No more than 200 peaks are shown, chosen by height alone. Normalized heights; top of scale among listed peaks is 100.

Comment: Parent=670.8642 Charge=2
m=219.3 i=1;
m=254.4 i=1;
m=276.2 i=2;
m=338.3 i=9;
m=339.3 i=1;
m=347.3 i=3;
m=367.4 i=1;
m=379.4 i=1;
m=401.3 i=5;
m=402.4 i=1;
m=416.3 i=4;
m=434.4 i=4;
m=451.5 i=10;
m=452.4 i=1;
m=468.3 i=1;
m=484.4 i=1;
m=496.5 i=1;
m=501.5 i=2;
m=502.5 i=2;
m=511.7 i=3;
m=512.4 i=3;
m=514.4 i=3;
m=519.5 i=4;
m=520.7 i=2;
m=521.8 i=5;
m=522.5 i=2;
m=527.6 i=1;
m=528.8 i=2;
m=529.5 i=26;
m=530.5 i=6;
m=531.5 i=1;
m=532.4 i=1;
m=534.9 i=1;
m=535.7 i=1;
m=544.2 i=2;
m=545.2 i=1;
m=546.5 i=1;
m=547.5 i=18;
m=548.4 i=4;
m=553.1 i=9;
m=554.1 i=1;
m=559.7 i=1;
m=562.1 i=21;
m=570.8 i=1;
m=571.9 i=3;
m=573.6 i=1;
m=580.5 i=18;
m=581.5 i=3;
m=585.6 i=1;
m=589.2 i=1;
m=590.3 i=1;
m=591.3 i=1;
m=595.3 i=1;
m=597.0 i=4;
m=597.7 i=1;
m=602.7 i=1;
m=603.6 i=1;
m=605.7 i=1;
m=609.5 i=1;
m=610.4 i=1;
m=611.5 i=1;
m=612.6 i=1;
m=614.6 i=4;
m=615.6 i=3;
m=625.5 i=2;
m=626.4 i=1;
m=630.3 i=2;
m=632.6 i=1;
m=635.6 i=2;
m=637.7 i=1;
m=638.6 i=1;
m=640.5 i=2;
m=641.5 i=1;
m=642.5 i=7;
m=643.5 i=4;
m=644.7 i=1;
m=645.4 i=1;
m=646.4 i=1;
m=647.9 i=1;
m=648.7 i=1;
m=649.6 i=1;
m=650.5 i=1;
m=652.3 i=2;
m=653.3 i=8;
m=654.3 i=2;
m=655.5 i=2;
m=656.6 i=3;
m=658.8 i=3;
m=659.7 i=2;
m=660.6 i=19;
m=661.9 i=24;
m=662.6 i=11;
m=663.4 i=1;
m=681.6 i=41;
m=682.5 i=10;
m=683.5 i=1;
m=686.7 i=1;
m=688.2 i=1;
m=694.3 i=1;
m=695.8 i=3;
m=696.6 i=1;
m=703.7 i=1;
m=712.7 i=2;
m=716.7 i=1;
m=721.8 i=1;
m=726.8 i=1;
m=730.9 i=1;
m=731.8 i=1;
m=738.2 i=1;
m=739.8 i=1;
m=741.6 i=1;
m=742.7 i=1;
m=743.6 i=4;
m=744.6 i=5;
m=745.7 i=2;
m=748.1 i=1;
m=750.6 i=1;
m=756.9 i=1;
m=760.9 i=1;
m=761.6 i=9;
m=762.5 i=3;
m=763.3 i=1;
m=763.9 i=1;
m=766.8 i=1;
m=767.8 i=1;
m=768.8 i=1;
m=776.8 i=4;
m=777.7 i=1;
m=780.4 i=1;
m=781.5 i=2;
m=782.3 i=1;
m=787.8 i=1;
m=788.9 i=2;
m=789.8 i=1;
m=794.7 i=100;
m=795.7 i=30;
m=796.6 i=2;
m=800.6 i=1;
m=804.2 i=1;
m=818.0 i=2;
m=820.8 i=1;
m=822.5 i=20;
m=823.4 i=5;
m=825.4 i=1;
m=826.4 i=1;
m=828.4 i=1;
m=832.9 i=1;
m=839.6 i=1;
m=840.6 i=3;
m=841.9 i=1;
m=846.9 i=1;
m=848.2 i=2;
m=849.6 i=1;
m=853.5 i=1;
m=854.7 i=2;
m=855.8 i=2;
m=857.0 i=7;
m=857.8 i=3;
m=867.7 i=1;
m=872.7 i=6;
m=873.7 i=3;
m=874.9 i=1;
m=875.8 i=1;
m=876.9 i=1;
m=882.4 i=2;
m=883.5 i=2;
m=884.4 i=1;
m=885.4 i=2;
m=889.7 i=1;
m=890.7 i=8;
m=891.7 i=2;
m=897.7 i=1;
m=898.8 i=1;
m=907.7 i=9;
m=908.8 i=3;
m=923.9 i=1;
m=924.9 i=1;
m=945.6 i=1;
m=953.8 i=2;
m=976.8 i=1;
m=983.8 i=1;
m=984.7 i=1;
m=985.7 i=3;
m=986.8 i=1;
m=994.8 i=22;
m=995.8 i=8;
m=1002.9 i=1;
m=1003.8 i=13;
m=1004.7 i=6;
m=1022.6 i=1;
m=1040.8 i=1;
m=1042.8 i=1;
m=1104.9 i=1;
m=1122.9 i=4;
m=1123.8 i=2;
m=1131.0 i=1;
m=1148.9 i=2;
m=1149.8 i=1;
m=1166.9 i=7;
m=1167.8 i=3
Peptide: AFQSILTEIYR [99%]
Modifications: none | Formula: C62H97N15O18 | Calculated mass: 1339.7136 Da | Precursor error: +0.2 ppm | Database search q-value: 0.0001 | Source protein: Rab family GTPase (Rab11;A2-1, D8RCP6) | Neutral mass: 1339.714 Da
Ions assigned:
| m/z | ion |
|---|---|
| 338.3 | y2 |
| 347.3 | b3 |
| 416.3 | b4-H2O |
| 434.4 | b4 |
| 451.5 | y3 |
| 452.4 | y3 M+1 |
| 519.5 | a5 |
| 529.5 | b5-H2O |
| 547.5 | b5 |
| 548.4 | b5 M+1 |
| 553.1 | y9-H2O++ |
| 562.1 | y9++ |
| 580.5 | y4 |
| 581.5 | y4 M+1 |
| 642.5 | b6-H2O |
| 660.6 | b6 |
| 661.9 | p-H2O++ |
| 681.6 | y5 |
| 682.5 | y5 M+1 |
| 743.6 | b7-H2O |
| 744.6 | b7-NH3 |
| 745.7 | b7-NH3 M+1 |
| 761.6 | b7 |
| 762.5 | b7 M+1 |
| 794.7 | y6 |
| 795.7 | y6 M+1 |
| 872.7 | b8-H2O |
| 890.7 | b8 or y7-NH3 |
| 907.7 | y7 |
| 908.8 | y7 M+1 |
| 985.7 | b9-H2O |
| 994.8 | y8 |
| 995.8 | y8 M+1 |
| 1003.8 | b9 |
| 1004.7 | b9 M+1 |
| 1122.9 | y9 |
| 1123.8 | y9 M+1 |
| 1166.9 | b10 |
| 1167.8 | b10 M+1 |

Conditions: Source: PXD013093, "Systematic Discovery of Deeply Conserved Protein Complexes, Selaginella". Taxonomy: Selaginella moellendorffii. The sample: run type: fraction series; material: green tissue; extract: native protein extract, size exclusion chromatography; fraction: SEC fraction 20. The proteins had been digested by trypsin. Note that the instrument was Orbitrap Fusion Lumos. Fragment masses are of low resolution, good to about 0.5 m/z.